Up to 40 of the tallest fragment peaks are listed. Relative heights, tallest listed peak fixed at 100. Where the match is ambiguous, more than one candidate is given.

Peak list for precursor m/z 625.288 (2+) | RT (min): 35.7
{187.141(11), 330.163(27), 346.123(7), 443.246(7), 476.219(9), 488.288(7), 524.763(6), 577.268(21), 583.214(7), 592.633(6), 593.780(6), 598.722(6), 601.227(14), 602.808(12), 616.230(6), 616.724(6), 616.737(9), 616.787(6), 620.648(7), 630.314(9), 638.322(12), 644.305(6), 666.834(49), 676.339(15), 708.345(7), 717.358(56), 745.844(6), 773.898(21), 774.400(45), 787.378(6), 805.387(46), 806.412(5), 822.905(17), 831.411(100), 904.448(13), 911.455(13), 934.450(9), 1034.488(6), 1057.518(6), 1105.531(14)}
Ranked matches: {"TDEVEVTWRD": "almost certain, 99%"}
Intensity explained: 23% | Bond coverage: 5 of 9 | From protein: tRNA N6-adenosine threonylcarbamoyltransferase (OSGEP, Q9NPF4) | Protein's organism: Homo sapiens
Matched peaks: y6 805.387, y5-NH3²⁺ 330.163, y4 577.268, y5 676.339, y7 904.448, y3 476.219, b3 346.123, y6-H2O 787.378
Probably mixed in: TLDLTGAVGHHGDNLVEK, charge 3, m/z 625.99; its peaks: b4 443.246, y7 774.400, y8 911.455, y10 1105.531

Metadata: Species of origin: Homo sapiens. Sample conditions: material: esophagogastric junction tissue. Protein cleavage by trypsin. The data come from autoflex.